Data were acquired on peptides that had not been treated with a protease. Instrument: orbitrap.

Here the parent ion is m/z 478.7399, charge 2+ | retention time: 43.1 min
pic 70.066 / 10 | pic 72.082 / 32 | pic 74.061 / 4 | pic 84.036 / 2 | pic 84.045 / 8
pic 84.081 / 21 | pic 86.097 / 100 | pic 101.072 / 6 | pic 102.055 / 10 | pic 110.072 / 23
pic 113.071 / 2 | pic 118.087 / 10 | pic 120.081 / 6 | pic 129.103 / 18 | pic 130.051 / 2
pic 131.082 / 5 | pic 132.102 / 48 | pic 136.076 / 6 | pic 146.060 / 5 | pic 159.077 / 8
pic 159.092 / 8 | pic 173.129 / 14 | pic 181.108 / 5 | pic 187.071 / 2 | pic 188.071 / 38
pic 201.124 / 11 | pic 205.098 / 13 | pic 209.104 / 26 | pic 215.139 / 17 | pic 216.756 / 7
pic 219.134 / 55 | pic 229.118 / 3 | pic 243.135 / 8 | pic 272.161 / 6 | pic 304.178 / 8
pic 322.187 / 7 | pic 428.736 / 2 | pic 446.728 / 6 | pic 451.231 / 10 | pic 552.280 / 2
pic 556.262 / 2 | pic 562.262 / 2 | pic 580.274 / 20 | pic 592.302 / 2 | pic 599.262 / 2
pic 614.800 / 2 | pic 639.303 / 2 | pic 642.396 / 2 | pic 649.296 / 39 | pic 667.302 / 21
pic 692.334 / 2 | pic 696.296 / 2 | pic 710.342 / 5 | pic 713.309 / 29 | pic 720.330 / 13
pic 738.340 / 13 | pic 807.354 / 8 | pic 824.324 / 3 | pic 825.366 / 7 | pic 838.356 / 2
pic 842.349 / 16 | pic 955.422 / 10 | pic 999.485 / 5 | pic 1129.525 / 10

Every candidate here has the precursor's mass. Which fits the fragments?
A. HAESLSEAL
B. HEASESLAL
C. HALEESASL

Choice C, HALEESASL.

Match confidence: 99%
Marked peaks:
* 84.045 = immonium E-H2O
* 86.097 = immonium L/I
* 102.055 = immonium E
* 110.072 = immonium H
* 131.082 = internal-SA-CO
* 132.102 = y1
* 159.077 = internal-SA
* 181.108 = a2
* 201.124 = y2-H2O
* 209.104 = b2
* 215.139 = internal-LE-CO
* 219.134 = y2
* 243.135 = internal-LE
* 272.161 = y3-H2O
* 304.178 = b3-H2O
* 322.187 = b3
* 451.231 = b4
* 552.280 = a5
* 562.262 = b5-H2O
* 580.274 = b5
* 649.296 = b6-H2O
* 667.302 = b6
* 720.330 = b7-H2O
* 738.340 = b7
* 825.366 = b8